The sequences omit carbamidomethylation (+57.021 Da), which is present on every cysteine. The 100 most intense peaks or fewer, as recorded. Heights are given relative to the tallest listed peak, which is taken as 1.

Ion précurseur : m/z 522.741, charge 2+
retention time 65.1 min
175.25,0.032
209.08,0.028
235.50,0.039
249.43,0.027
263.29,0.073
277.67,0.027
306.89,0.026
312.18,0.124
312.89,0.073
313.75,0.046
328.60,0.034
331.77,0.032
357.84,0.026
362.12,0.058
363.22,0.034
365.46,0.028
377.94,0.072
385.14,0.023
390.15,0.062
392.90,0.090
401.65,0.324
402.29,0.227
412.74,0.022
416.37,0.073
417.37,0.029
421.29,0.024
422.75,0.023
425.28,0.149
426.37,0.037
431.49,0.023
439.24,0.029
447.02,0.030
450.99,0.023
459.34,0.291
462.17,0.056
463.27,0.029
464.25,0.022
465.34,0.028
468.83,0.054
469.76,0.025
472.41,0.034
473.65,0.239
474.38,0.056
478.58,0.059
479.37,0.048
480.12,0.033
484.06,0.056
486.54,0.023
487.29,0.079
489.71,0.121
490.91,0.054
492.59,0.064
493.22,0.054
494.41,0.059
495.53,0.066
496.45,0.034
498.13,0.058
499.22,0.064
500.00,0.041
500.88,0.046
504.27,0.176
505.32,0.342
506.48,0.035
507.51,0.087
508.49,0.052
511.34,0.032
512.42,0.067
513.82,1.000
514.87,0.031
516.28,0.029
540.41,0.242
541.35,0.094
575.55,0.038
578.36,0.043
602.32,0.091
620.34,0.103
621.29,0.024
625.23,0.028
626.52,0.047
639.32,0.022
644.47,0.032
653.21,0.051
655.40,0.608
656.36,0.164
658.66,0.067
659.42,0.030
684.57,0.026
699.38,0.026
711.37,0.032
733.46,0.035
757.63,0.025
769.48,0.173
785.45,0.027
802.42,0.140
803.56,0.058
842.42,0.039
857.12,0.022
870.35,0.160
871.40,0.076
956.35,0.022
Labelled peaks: y1 at 175.25; y2 at 312.18; b3 at 390.15; y6-H2O²⁺ at 392.90; y6²⁺ at 401.65; y3 at 425.28; y3 iso1 at 426.37; y7²⁺ at 459.34; b4-H2O at 487.29; b4 at 505.32; b4 iso1 at 506.48; precursor-H2O²⁺ at 513.82; y4 at 540.41; y4 iso1 at 541.35; b5-H2O at 602.32; b5 at 620.34; b5 iso1 at 621.29; y5 at 655.40; y5 iso1 at 656.36; b6 at 733.46; y6 at 802.42; y6 iso1 at 803.56; b7 at 870.35; b7 iso1 at 871.40
Interpretation: (+27.99)-VDFDDIHR
Conf.: good, 90%
PTMs: formylation on the N-terminus
Elemental formula: C45H65N13O16
Intensity explained: 53%
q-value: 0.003
Observed mass: 1043.467 Da
Order not fixed by the main ion series: none

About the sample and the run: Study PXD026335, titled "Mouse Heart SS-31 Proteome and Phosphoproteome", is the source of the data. Sample source (organism): Mus musculus. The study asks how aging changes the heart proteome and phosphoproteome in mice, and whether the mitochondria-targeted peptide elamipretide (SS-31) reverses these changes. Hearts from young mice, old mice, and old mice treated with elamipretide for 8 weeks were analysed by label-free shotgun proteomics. Sample conditions: material: heart; extract: phosphopeptide enrichment (Fe-IMAC); method: LTQ Orbitrap Velos, CID ion trap MS/MS. Peptides were generated by digestion with trypsin. Tandem mass spectra were obtained by CID. Fragment tolerance: 0.5 m/z.